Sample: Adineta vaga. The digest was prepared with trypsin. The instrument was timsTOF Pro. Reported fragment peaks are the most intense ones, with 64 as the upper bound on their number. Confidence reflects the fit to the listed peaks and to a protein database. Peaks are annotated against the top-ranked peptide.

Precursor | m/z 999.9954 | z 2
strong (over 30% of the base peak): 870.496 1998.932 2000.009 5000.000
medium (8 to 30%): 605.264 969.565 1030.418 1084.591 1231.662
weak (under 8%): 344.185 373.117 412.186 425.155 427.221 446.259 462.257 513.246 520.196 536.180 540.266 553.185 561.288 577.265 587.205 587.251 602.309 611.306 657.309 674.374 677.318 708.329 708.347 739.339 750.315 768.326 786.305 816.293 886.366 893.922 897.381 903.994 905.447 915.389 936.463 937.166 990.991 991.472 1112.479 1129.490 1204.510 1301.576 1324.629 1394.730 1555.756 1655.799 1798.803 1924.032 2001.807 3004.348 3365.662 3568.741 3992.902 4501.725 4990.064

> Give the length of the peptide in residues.
17 residues.

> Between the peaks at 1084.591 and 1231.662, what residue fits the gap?
The step is 147.071; phenylalanine (F) has residue mass 147.068 and matches it.

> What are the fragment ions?
* 344.185 = b3
* 427.221 = b4-H2O
* 446.259 = y4
* 540.266 = internal PVLDD
* 561.288 = y5
* 577.265 = a5
* 587.251 = b5-H2O
* 605.264 = b5
* 611.306 = internal PVLDDA
* 674.374 = y6
* 750.315 = b6-H2O
* 768.326 = b6
* 870.496 = y8
* 897.381 = b7-H2O
* 915.389 = b7
* 969.565 = y9
* 990.991 = prec-H2O++
* 991.472 = prec-NH3++
* 1030.418 = b8
* 1084.591 = y10
* 1129.490 = b9
* 1231.662 = y11
* 1394.730 = y12
* 1655.799 = y14

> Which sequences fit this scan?
- TLETC(cam)YFDVPVLDDAIK - 0.99